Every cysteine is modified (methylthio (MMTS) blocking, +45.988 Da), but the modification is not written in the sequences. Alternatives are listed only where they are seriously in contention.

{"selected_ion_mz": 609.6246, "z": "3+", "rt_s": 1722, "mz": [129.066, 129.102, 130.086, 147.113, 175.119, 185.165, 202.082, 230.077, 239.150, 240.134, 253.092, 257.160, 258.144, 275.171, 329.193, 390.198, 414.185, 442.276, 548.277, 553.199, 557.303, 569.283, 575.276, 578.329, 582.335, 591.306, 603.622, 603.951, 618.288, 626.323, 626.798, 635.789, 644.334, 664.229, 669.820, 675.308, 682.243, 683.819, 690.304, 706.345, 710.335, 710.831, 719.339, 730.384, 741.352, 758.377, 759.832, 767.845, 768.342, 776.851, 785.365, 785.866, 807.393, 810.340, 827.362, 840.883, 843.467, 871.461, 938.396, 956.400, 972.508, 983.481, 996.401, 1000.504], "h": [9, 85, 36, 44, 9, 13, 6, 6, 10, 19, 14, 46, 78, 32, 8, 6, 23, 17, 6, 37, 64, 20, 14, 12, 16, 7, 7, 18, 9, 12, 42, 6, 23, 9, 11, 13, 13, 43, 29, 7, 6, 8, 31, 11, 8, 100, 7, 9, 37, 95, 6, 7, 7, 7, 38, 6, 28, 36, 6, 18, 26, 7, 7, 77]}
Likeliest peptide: RATIDSNLEHDNADQK (99%)
Modifications: none
Precursor mass error: -1.9 ppm
Matched intensity: 86%
Bond coverage: 13 of 15
Peaks accounted for: 147.113 y1+, 275.171 y2+, 390.198 y3+, 575.276 y5+, 690.304 y6+, 827.362 y7+, 414.185 y7++, 956.400 y8+, 635.789 y11++, 329.193 b3+, 442.276 b4+, 557.303 b5+, 644.334 b6+, 758.377 b7+, 871.461 b8+, 1000.504 b9+, 569.283 b10++, 626.798 b11++, 683.819 b12++, 719.339 b13++, 776.851 b14++, 840.883 b15++, 129.102 y1-H2O+, 130.086 y1-NH3+, 257.160 y2-H2O+, 258.144 y2-NH3+, 810.340 y7-NH3+, 938.396 y8-H2O+, 626.323 b6-H2O+, 741.352 b7-NH3+, 983.481 b9-NH3+, 618.288 b11-NH3++, 675.308 b12-NH3++, 710.335 b13-H2O++, 710.831 b13-NH3++, 767.845 b14-H2O++, 768.342 b14-NH3++, 730.384 a7+, 843.467 a8+, 972.508 a9+, 603.622 prec-H2O+++, 603.951 prec-NH3+++, 202.082 internal SN, 230.077 internal DN, 253.092 internal HD

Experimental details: Sample origin: Marchantia polymorpha. Digest: trypsin. The instrument in this experiment was Orbitrap Exploris 480; ions were fragmented by HCD.